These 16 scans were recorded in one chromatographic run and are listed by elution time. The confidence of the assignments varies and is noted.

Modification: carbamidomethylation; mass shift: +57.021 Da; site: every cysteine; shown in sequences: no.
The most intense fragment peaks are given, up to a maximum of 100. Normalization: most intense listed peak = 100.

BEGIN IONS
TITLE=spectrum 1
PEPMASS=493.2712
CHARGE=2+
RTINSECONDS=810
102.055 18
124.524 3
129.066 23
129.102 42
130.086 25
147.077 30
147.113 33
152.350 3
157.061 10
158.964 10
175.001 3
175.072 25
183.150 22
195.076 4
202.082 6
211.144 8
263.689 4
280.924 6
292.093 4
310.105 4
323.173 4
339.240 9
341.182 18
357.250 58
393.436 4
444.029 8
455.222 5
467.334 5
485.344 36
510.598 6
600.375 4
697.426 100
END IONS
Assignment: SSNPDKPIK - 0.99
PTMs: none; Calculated monoisotopic mass: 984.5240 Da; Neutral mass: 984.528 Da
Fragment ions: {"y1": 147.113, "y3": 357.250, "y4": 485.344, "y5": 600.375, "y6": 697.426, "b2": 175.072, "y1-H2O": 129.102, "y1-NH3": 130.086, "y3-H2O": 339.240, "y4-H2O": 467.334, "b2-H2O": 157.061, "a2": 147.077, "PI-CO internal": 183.150, "SN internal": 202.082, "PI internal": 211.144, "PDK internal": 341.182, "NPDK internal": 455.222}

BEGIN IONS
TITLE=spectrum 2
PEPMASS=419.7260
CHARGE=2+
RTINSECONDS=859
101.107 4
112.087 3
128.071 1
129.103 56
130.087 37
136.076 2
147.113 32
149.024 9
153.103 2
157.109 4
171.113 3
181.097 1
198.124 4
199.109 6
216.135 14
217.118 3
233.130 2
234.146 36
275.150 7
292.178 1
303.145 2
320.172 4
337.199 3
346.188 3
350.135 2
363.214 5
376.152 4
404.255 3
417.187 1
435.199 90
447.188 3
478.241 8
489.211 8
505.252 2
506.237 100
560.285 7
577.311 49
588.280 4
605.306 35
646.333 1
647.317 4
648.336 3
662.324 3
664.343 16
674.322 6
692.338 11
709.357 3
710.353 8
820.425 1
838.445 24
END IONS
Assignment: RYDAVSK - 0.99
PTMs: none; Calculated monoisotopic mass: 837.4345 Da; Neutral mass: 837.437 Da
Fragment ions: {"y1": 147.113, "y2": 234.146, "y4": 404.255, "b2": 320.172, "b3": 435.199, "b4": 506.237, "b5": 605.306, "b6": 692.338, "y1-H2O": 129.103, "y1-NH3": 130.087, "y2-H2O": 216.135, "y2-NH3": 217.118, "b2-NH3": 303.145, "b3-H2O": 417.187, "b4-NH3": 489.211, "b5-NH3": 588.280, "b6-H2O": 674.322, "a2": 292.178, "a4": 478.241, "a5": 577.311, "a6": 664.343, "precursor": 838.445, "AV internal": 171.113, "YDA internal": 350.135, "imm K": 101.107, "imm R-NH3": 112.087, "imm Y": 136.076}

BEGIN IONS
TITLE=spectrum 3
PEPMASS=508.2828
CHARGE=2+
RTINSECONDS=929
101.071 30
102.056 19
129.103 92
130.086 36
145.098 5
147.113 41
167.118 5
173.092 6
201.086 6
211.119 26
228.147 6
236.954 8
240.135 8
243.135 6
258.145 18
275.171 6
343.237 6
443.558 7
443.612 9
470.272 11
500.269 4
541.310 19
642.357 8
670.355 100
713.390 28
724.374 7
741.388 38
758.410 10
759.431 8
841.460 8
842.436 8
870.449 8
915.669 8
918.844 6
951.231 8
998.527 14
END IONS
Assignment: ARLEAEAQK - 0.99
PTMs: none; Calculated monoisotopic mass: 1014.5458 Da; Neutral mass: 1014.551 Da
Fragment ions: {"y1": 147.113, "y2": 275.171, "b2": 228.147, "b4": 470.272, "b5": 541.310, "b6": 670.355, "b7": 741.388, "y1-H2O": 129.103, "y1-NH3": 130.086, "y2-NH3": 258.145, "b2-NH3": 211.119, "b7-NH3": 724.374, "a6": 642.357, "a7": 713.390, "EA-CO internal": 173.092, "EA internal": 201.086, "LE internal": 243.135, "imm Q": 101.071, "imm E": 102.056}

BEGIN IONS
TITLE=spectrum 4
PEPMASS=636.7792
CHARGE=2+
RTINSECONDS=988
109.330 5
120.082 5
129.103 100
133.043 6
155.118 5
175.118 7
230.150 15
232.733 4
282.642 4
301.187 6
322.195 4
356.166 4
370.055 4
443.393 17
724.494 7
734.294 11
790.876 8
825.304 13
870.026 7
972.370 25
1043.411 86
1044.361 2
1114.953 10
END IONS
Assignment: TKAFCSCENR - 0.90
PTMs: only the fixed ones; Calculated monoisotopic mass: 1271.5387 Da; Neutral mass: 1271.544 Da
Fragment ions: {"y1": 175.118, "y6": 825.304, "y7": 972.370, "y8": 1043.411, "b2": 230.150, "b3": 301.187, "imm F": 120.082, "imm C(cam)": 133.043}

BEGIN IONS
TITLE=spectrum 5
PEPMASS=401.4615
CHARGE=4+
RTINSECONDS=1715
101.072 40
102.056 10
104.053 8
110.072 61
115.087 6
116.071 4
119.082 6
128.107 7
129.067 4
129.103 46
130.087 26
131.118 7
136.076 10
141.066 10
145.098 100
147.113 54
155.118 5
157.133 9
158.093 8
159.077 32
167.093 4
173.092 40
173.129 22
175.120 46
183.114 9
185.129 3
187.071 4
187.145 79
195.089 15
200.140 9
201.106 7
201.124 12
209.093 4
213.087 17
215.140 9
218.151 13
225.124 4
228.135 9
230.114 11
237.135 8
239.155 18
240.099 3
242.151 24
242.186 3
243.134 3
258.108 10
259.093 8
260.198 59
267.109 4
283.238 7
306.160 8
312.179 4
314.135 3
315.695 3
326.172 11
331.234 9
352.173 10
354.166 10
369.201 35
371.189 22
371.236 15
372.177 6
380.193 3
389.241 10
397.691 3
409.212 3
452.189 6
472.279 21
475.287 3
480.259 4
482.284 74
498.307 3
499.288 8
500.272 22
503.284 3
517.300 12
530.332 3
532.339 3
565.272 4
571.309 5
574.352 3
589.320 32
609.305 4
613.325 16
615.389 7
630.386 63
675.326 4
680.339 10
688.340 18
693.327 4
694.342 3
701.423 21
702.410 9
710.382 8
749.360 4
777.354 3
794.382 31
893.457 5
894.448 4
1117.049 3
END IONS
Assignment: VTQLHEANPMLGHR - 0.99
PTMs: none; Calculated monoisotopic mass: 1601.8096 Da; Neutral mass: 1601.817 Da
Fragment ions: {"y1": 175.120, "y2": 312.179, "y3": 369.201, "y4": 482.284, "y5": 613.325, "y6": 710.382, "b2": 201.124, "b8": 893.457, "y1-NH3": 158.093, "y3-NH3": 352.173, "b2-H2O": 183.114, "b11-NH3++": 609.305, "a2": 173.129, "LHE internal": 380.193, "HEAN internal": 452.189, "TQLH internal": 480.259, "imm Q": 101.072, "imm E": 102.056, "imm M": 104.053, "imm H": 110.072}
Another precursor seems to contribute: TALQELK (2+, m/z 401.74): y1 147.113, b2 173.092, y2 260.198, y3 389.241, y4 517.300, y5 630.386, y6 701.423

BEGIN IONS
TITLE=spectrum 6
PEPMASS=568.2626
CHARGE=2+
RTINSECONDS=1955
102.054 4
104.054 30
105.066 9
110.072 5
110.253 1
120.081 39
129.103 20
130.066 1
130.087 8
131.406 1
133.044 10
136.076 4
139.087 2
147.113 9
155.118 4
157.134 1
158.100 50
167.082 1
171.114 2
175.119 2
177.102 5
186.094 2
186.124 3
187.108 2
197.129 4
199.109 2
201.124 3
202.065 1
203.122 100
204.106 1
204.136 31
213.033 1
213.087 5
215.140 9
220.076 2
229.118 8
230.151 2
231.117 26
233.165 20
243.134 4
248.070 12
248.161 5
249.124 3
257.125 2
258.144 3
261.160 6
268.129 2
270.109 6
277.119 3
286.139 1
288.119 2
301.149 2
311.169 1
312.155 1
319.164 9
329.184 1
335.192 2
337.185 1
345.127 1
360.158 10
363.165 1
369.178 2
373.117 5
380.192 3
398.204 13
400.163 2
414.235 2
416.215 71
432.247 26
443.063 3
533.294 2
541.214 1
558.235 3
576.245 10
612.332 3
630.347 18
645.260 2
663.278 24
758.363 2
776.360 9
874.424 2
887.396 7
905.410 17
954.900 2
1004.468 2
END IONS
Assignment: MVEISCPDGK - 0.99
PTMs: only the fixed ones; Calculated monoisotopic mass: 1134.5049 Da; Neutral mass: 1134.511 Da
Fragment ions: {"y1": 147.113, "y2": 204.136, "y3": 319.164, "y4": 416.215, "y5": 576.245, "y6": 663.278, "y7": 776.360, "y8": 905.410, "y9": 1004.468, "b2": 231.117, "b3": 360.158, "y1-H2O": 129.103, "y1-NH3": 130.087, "y2-H2O": 186.124, "y2-NH3": 187.108, "y3-H2O": 301.149, "y4-H2O": 398.204, "y5-H2O": 558.235, "y6-H2O": 645.260, "y7-H2O": 758.363, "y8-H2O": 887.396, "a2": 203.122, "IS internal": 201.124, "PD internal": 213.087, "EI-CO internal": 215.140, "SC-CO internal": 220.076, "VE internal": 229.118, "EI internal": 243.134, "SC internal": 248.070, "PDG internal": 270.109, "CPD internal": 373.117, "imm M": 104.054, "imm C(cam)": 133.044}
Another precursor seems to contribute: IFEDPTPSTK (2+, m/z 567.79): y2 248.161, b2 261.160, y3 335.192, y4 432.247, y5 533.294, y6 630.347

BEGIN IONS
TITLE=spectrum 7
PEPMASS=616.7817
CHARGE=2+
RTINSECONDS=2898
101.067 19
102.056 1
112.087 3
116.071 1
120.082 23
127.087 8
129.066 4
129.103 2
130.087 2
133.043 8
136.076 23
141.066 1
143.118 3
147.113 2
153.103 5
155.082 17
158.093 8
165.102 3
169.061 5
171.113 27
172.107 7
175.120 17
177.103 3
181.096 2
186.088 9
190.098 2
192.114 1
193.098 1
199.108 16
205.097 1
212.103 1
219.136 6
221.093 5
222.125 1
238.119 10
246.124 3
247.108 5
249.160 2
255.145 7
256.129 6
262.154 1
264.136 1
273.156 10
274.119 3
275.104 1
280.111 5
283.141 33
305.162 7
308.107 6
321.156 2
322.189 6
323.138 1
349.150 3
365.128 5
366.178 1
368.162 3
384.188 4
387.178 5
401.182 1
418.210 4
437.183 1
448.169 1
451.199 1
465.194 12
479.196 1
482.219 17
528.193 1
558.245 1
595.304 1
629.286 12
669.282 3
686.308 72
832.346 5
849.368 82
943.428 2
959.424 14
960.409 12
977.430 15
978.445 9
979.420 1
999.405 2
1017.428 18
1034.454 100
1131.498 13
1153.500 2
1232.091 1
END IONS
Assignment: TPGQYGFCFR - 0.99
PTMs: only the fixed ones; Calculated monoisotopic mass: 1231.5444 Da; Neutral mass: 1231.549 Da
Fragment ions: {"y1": 175.120, "y2": 322.189, "y3": 482.219, "y4": 629.286, "y5": 686.308, "y6": 849.368, "y7": 977.430, "y8": 1034.454, "y9": 1131.498, "b2": 199.108, "b3": 256.129, "b4": 384.188, "y1-NH3": 158.093, "y2-NH3": 305.162, "y3-NH3": 465.194, "y5-NH3": 669.282, "y6-NH3": 832.346, "y7-NH3": 960.409, "y8-NH3": 1017.428, "b2-H2O": 181.096, "b3-H2O": 238.119, "b4-H2O": 366.178, "a2": 171.113, "PG-CO internal": 127.087, "PG internal": 155.082, "GF-CO internal": 177.103, "GQ internal": 186.088, "YG-CO internal": 193.098, "GF internal": 205.097, "YG internal": 221.093, "FC-CO internal": 280.111, "PGQ internal": 283.141, "FC internal": 308.107, "GQY internal": 349.150, "GFC internal": 365.128, "YGF internal": 368.162, "YGFC internal": 528.193, "imm R-NH3": 112.087, "imm F": 120.082, "imm C(cam)": 133.043, "imm Y": 136.076}

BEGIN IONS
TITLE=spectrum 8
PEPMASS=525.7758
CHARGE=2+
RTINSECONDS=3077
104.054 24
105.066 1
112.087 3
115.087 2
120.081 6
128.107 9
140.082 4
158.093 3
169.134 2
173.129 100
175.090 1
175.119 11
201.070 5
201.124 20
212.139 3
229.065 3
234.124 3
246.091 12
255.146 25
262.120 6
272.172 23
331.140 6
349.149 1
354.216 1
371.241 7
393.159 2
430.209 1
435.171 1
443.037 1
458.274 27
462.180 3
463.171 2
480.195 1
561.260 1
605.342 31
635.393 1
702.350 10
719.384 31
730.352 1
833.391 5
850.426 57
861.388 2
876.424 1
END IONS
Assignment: SIMNFSVPR - 0.99
PTMs: none; Calculated monoisotopic mass: 1049.5328 Da; Neutral mass: 1049.537 Da
Fragment ions: {"y1": 175.119, "y2": 272.172, "y3": 371.241, "y4": 458.274, "y5": 605.342, "y6": 719.384, "y7": 850.426, "b2": 201.124, "b8": 876.424, "y1-NH3": 158.093, "y2-NH3": 255.146, "y3-NH3": 354.216, "a2": 173.129, "NF-CO internal": 234.124, "MN internal": 246.091, "NF internal": 262.120, "NFS-H2O internal": 331.140, "NFS internal": 349.149, "MNF internal": 393.159, "MNFS internal": 480.195, "imm M": 104.054, "imm R-NH3": 112.087, "imm F": 120.081}

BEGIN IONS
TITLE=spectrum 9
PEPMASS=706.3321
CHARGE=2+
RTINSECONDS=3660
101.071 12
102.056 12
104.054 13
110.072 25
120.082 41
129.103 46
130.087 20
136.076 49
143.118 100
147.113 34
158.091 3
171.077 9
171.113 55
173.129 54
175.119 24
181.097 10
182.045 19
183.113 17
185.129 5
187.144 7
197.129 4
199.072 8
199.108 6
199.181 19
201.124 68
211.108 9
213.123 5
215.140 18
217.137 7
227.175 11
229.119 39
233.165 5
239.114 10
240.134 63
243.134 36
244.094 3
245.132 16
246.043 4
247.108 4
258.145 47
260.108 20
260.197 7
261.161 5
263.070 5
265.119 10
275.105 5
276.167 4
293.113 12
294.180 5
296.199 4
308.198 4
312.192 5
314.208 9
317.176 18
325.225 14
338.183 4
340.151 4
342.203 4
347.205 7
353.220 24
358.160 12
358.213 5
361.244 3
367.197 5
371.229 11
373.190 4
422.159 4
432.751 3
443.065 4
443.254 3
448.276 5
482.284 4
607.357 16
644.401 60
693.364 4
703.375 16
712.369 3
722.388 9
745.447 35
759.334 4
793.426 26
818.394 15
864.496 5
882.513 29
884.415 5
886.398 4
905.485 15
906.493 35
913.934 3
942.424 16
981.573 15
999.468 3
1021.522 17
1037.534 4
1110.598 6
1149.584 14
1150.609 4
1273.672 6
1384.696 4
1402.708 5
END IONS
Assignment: DM[+15.9949]QDLADFIATR - 0.90
PTMs: oxidation on M2; Calculated monoisotopic mass: 1410.6449 Da; Neutral mass: 1410.650 Da
Fragment ions: {"y1": 175.119, "y2": 276.167, "y3": 347.205, "y5": 607.357, "y6": 722.388, "y7": 793.426, "y8": 906.493, "y9": 1021.522, "y10": 1149.584, "b2": 263.070, "y1-NH3": 158.091, "y4-NH3": 443.254, "b2-CH4SO": 199.072, "imm Q": 101.071, "imm M": 104.054, "imm F": 120.082}
Another precursor seems to contribute: GLSLIEVEYEVHTPVSTIK (3+, m/z 705.39): y1 147.113, b2 171.113, b3 258.145, y2 260.197, y3 361.244, b4 371.229, y4 448.276, y6 644.401, y7 745.447, y9 981.573, y11 1273.672

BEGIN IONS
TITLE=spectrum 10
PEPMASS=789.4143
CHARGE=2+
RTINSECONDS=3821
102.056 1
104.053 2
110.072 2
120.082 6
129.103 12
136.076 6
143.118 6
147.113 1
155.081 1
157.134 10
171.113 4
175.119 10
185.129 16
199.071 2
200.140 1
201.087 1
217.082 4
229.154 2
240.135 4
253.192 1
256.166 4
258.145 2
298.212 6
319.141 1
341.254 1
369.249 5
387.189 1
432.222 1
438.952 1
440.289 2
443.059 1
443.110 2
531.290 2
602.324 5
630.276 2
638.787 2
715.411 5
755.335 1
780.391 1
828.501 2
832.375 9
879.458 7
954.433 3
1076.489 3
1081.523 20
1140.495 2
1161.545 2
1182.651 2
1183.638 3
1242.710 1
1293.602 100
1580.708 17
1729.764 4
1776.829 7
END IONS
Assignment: GLSEESFLLAVQER - 0.99
PTMs: none; Calculated monoisotopic mass: 1576.8097 Da; Neutral mass: 1576.814 Da
Fragment ions: {"y1": 175.119, "y3": 432.222, "y4": 531.290, "y5": 602.324, "y6": 715.411, "y7": 828.501, "b2": 171.113, "b3": 258.145, "b4": 387.189, "b3-H2O": 240.135, "a2": 143.118, "imm E": 102.056, "imm F": 120.082}
Another precursor seems to contribute: LAIALAEKEGADM[+15.9949]LMATDPDSDRFACAVR (4+, m/z 789.13): b2 185.129, b3 298.212, b4 369.249, y7 879.458, y9 1081.523, y11 1293.602, y14 1580.708

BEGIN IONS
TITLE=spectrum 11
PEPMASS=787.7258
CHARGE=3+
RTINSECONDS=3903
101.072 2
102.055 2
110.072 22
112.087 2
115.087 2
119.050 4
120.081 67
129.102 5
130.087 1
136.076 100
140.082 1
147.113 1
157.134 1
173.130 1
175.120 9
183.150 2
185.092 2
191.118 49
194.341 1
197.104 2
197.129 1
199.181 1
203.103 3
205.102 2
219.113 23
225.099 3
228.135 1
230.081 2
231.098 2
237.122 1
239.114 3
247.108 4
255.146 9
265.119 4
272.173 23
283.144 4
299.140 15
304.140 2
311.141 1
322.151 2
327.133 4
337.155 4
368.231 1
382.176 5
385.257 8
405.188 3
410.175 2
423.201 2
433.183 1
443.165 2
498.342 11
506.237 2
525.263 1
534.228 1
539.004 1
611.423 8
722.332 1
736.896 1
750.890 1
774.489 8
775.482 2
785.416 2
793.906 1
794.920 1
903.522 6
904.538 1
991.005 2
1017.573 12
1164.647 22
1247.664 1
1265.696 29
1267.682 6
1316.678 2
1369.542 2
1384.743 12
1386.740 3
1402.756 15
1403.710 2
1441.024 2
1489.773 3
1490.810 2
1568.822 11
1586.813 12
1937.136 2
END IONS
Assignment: AFYYTEPSHTFNEYLLIPR - 0.99
PTMs: none; Calculated monoisotopic mass: 2360.1477 Da; Neutral mass: 2360.156 Da
Fragment ions: {"y1": 175.120, "y2": 272.173, "y3": 385.257, "y4": 498.342, "y5": 611.423, "y6": 774.489, "y7": 903.522, "y8": 1017.573, "y9": 1164.647, "y10": 1265.696, "y11": 1402.756, "y12": 1489.773, "y13": 1586.813, "y13++": 793.906, "b2": 219.113, "b3": 382.176, "y2-NH3": 255.146, "y3-NH3": 368.231, "y10-H2O": 1247.664, "y11-H2O": 1384.743, "y13-H2O": 1568.822, "y13-NH3++": 785.416, "a2": 191.118, "PS internal": 185.092, "SH-CO internal": 197.104, "TE-CO internal": 203.103, "SH internal": 225.099, "TE internal": 231.098, "YT-CO internal": 237.122, "HT internal": 239.114, "YT-H2O internal": 247.108, "YT internal": 265.119, "FY-CO internal": 283.144, "YY-CO internal": 299.140, "PSH-H2O internal": 304.140, "FY internal": 311.141, "PSH internal": 322.151, "YY internal": 327.133, "PSHT internal": 423.201, "imm E": 102.055, "imm H": 110.072, "imm R-NH3": 112.087, "imm F": 120.081, "imm Y": 136.076}

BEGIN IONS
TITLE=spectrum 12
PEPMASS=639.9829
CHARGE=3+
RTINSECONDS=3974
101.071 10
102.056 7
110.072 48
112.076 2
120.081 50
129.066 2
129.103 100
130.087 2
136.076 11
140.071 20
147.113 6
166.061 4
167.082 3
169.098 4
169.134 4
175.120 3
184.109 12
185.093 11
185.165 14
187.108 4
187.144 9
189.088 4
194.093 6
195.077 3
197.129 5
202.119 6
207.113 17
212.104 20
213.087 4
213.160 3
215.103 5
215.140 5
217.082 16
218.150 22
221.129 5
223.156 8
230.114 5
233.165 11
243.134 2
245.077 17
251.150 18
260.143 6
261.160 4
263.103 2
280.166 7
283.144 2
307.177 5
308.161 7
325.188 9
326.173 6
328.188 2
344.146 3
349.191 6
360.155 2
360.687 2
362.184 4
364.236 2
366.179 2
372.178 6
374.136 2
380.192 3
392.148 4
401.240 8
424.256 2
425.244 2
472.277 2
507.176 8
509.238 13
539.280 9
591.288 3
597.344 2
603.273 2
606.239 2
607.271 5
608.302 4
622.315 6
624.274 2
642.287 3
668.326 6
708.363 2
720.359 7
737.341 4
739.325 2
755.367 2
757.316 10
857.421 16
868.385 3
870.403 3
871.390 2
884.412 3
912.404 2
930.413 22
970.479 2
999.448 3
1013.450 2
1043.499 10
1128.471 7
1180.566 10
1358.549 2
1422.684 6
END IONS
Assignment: QTLVDEFDIHLEEMKA - 0.90
PTMs: none; Calculated monoisotopic mass: 1916.9190 Da; Neutral mass: 1916.927 Da
Fragment ions: {"y2": 218.150, "y3": 349.191, "y5": 607.271, "y6": 720.359, "y6++": 360.687, "y7": 857.421, "b2": 230.114, "b2-H2O": 212.104, "b2-NH3": 213.087, "b3-H2O": 325.188, "b3-NH3": 326.173, "b4-H2O": 424.256, "b4-NH3": 425.244, "b5-H2O": 539.280, "b6-H2O": 668.326, "b8-H2O": 930.413, "b9-H2O": 1043.499, "b10-H2O": 1180.566, "b12-H2O": 1422.684, "a1": 101.071, "a2": 202.119, "LVD internal": 328.188, "VDE internal": 344.146, "HLE-H2O internal": 362.184, "IHL internal": 364.236, "DIH internal": 366.179, "LEE internal": 372.178, "DEF-H2O internal": 374.136, "HLE internal": 380.192, "DEF internal": 392.148, "DEFD internal": 507.176, "HLEE internal": 509.238, "imm E": 102.056, "imm H": 110.072, "imm F": 120.081}

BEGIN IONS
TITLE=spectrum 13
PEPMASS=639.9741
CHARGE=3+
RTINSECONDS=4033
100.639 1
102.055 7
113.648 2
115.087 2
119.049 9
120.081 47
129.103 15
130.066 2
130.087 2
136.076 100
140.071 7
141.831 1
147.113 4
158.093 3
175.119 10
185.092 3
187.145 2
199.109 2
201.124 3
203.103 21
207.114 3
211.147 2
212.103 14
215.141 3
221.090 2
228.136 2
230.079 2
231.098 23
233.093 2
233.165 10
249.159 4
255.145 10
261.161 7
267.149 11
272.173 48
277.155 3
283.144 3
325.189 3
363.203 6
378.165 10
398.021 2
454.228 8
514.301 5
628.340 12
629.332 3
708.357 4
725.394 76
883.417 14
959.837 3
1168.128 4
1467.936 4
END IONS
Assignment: TEFFLYDNYPNLEPR - 0.99
PTMs: none; Calculated monoisotopic mass: 1916.8945 Da; Neutral mass: 1916.900 Da
Fragment ions: {"y1": 175.119, "y2": 272.173, "y4": 514.301, "y5": 628.340, "y6": 725.394, "y6++": 363.203, "b2": 231.098, "b3": 378.165, "y1-NH3": 158.093, "y2-NH3": 255.145, "y6-NH3": 708.357, "a2": 203.103, "PN internal": 212.103, "NL internal": 228.136, "DN internal": 230.079, "FL-CO internal": 233.165, "LY-CO internal": 249.159, "FL internal": 261.161, "LY internal": 277.155, "PNL internal": 325.189, "PNLE internal": 454.228, "imm E": 102.055, "imm F": 120.081, "imm Y": 136.076}

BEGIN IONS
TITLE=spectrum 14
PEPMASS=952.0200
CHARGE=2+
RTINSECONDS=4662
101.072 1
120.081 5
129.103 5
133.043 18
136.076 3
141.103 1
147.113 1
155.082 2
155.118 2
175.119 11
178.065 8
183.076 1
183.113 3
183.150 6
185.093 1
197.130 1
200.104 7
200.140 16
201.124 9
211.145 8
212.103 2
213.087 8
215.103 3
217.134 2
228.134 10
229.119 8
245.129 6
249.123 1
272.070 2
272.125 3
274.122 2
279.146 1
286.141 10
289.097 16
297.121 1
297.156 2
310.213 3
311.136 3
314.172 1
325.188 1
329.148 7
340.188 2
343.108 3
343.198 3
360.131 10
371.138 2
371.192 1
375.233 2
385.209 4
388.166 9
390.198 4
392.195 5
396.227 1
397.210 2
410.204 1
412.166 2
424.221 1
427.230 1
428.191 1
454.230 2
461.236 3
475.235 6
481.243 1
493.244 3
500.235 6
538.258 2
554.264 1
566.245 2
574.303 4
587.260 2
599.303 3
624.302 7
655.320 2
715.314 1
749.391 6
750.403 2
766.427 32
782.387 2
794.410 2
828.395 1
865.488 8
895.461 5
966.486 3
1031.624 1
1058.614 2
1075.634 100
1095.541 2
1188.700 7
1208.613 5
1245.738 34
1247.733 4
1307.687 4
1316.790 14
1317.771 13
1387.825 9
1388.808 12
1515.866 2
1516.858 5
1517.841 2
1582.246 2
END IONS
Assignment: NLCQAAGLPIVPFFTVR - 0.99
PTMs: only the fixed ones; Calculated monoisotopic mass: 1902.0186 Da; Neutral mass: 1902.025 Da
Fragment ions: {"y1": 175.119, "y3": 375.233, "y6": 766.427, "y7": 865.488, "y9": 1075.634, "y10": 1188.700, "y11": 1245.738, "y12": 1316.790, "y13": 1387.825, "y14": 1515.866, "b2": 228.134, "b3": 388.166, "b5": 587.260, "b7": 715.314, "b8": 828.395, "y6-NH3": 749.391, "y9-NH3": 1058.614, "b3-NH3": 371.138, "a2": 200.140, "TV-H2O internal": 183.113, "LP-CO internal": 183.150, "VP internal": 197.130, "QA internal": 200.104, "TV internal": 201.124, "LP internal": 211.145, "PF-CO internal": 217.134, "PF internal": 245.129, "FT internal": 249.123, "LC internal": 274.122, "CQ internal": 289.097, "PIV internal": 310.213, "CQA internal": 360.131, "PFF internal": 392.195, "PFFT internal": 493.244, "imm Q": 101.072, "imm F": 120.081, "imm C(cam)": 133.043}

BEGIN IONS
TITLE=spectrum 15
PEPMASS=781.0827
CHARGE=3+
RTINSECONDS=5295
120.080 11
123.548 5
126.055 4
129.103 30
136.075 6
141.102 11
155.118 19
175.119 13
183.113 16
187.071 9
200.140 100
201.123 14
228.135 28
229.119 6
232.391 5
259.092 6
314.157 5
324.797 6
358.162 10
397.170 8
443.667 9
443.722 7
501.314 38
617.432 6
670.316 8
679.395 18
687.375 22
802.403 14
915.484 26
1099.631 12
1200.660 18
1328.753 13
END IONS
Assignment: NIEDAVEEIKTALLDADVNLR - 0.90
PTMs: none; Calculated monoisotopic mass: 2340.2173 Da; Neutral mass: 2340.226 Da
Fragment ions: {"y1": 175.119, "y4": 501.314, "y6": 687.375, "y7": 802.403, "y8": 915.484, "y11": 1200.660, "y12": 1328.753, "b2": 228.135, "a2": 200.140, "DA internal": 187.071, "VE-CO internal": 201.123, "VE internal": 229.119, "EE internal": 259.092, "IED internal": 358.162}

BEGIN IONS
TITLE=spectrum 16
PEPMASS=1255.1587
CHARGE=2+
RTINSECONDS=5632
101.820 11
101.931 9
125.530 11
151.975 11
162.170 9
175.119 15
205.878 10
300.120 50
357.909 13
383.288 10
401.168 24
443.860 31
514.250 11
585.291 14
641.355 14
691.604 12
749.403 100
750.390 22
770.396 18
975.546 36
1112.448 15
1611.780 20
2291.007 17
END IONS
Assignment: ITPSDTLAVNYLMDLLPSLYNR - 0.60
Neutral mass: 2508.303 Da
Fragment ions: {"y1": 175.119, "y6": 749.403, "y8": 975.546, "b5": 514.250, "PSD internal": 300.120, "TPSD internal": 401.168, "PSDTLA internal": 585.291}

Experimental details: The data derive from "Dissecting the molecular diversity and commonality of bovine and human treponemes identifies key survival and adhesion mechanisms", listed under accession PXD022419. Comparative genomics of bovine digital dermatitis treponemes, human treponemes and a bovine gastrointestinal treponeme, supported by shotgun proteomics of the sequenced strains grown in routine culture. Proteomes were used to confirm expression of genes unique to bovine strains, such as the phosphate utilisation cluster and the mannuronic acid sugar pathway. Conditions of this sample: material: cell pellet. Cleaved with trypsin. MS/MS acquired on Q Exactive.